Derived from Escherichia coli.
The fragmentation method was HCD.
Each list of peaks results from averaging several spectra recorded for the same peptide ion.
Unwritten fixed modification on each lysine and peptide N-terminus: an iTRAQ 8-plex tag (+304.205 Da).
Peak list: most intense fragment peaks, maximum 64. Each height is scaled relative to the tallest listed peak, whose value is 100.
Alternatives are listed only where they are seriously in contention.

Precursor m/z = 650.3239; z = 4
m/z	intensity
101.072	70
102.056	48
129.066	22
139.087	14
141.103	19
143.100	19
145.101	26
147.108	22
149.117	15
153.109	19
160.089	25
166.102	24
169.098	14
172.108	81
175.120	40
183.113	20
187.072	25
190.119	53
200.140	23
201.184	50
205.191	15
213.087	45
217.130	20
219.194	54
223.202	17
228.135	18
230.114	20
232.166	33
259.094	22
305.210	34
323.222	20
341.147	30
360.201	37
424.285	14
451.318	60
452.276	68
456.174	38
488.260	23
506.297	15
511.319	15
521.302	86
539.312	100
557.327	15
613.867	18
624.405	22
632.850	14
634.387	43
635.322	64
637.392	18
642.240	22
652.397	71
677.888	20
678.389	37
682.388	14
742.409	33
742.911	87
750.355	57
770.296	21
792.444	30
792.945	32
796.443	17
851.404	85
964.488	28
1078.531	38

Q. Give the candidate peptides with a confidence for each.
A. FSLPDQDGEQVNLTDFQGQR (0.99)

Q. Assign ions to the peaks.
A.
- b2, 539.312
- b2-H2O, 521.302
- y7, 851.404
- b3, 652.397
- Q immonium, 101.072
- y5, 635.322
- y6, 750.355
- E immonium, 102.056
- b3-H2O, 634.387
- y1, 175.120
- PDQD internal, 456.174
- y9, 1078.531
- y3, 360.201
- tag ion, 305.210
- PDQ internal, 341.147
- y8, 964.488
- y4, 488.260
- a3, 624.405
- PDQDGE internal, 642.240
- a2, 511.319
- a1, 424.285

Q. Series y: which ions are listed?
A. y1, y3, y4, y5, y6, y7, y8 and y9.

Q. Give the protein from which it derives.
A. Peroxiredoxin Bcp (bcp, P0AE52), residues 13 to 32.